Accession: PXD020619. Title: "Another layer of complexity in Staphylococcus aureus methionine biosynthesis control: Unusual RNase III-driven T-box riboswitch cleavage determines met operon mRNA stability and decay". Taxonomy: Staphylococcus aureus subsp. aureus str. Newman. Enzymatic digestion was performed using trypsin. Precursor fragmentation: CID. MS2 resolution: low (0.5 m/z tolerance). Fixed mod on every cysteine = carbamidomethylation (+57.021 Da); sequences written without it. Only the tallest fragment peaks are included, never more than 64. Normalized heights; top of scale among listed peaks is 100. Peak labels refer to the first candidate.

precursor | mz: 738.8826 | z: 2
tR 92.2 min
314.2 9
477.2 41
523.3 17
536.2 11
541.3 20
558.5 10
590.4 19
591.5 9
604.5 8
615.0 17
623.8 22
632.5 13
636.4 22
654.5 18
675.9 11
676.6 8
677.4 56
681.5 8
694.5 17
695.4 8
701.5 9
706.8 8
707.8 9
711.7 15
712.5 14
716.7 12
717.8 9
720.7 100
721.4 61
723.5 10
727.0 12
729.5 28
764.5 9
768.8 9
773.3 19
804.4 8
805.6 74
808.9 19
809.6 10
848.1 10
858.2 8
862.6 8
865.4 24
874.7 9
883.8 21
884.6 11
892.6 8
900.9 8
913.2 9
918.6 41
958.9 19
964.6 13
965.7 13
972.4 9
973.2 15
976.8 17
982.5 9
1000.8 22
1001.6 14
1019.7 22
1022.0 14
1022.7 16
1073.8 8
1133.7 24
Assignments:
m/z 314.2: y2
m/z 477.2: y3
m/z 590.4: y4
m/z 677.4: y5
m/z 805.6: y6
m/z 918.6: y7
m/z 1019.7: y8
m/z 1133.7: y9
m/z 541.3: b5-18
m/z 654.5: b6-18
m/z 591.5: y4 13C
Candidates:
  ETLNTLQSLYER(+10) [99%]
Mods: a heavy SILAC label on R12 | Calculated monoisotopic mass: 1475.7495 Da | Matched intensity: 29% | Backbone bonds with an ion: 8 of 11 | Source protein: DNA topoisomerase 3 (topB, Q99S17) | Order not shown by the fragments: E1-L3, E11-R12